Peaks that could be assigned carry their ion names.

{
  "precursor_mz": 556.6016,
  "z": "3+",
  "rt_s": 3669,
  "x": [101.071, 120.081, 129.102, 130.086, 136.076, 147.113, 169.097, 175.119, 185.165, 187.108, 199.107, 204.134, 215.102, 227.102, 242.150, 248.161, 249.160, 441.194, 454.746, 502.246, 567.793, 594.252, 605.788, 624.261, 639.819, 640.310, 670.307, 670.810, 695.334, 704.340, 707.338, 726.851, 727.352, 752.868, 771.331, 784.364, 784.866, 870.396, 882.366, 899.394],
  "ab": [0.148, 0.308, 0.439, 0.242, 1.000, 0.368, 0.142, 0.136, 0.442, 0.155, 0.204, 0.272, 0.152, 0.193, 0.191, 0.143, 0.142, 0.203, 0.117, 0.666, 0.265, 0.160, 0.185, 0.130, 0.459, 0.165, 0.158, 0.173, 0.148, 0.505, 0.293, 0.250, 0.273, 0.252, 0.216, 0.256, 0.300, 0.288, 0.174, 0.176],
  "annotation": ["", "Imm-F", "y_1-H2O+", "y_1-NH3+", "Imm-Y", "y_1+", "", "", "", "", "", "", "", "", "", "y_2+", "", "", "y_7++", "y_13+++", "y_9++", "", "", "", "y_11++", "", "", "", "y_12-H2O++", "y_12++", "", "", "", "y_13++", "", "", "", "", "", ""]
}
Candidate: YPEGSPEEREVFTK
Certainty: high
Share of listed intensity explained: 47% | Bonds covered: 7 of 13 | From protein: Protein-glutamine gamma-glutamyltransferase 2 (Tgm2, P21981) | Location: 445-458 | Residues the ladder does not order: G4-S5, P6-E7, E8-F12

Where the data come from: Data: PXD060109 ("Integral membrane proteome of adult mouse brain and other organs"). Sample species: Mus musculus. Sample details: genotype: wild type; material: lung; extract: integral membrane fraction (carbonate-extracted); time: adult. The sample was digested using trypsin.